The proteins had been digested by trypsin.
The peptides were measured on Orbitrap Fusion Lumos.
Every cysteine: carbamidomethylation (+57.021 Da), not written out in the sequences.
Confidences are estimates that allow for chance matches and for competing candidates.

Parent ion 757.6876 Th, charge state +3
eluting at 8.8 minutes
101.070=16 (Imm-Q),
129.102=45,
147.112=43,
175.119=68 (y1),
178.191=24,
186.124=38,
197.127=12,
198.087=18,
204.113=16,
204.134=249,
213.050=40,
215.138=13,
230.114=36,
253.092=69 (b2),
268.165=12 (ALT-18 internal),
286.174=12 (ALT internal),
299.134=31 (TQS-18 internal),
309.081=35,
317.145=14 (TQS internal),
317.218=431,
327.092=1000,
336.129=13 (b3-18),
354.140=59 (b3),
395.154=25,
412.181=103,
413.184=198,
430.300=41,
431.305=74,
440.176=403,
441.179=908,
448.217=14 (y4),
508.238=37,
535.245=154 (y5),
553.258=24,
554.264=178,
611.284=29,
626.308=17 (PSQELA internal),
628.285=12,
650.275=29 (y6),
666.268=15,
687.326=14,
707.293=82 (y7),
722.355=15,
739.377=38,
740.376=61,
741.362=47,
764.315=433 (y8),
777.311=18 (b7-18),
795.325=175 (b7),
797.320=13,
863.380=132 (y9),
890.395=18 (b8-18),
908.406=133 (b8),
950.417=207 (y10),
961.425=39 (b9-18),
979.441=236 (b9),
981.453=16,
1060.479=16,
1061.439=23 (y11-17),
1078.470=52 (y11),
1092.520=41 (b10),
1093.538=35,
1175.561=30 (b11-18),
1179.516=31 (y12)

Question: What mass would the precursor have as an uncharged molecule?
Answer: Using (m/z − 1.00728) × 3, the mass is 2270.041 Da.

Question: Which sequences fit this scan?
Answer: DHTPSQELALTQSVGGDSSADR - secure

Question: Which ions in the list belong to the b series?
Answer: b2, b3, b7, b8, b9 and b10.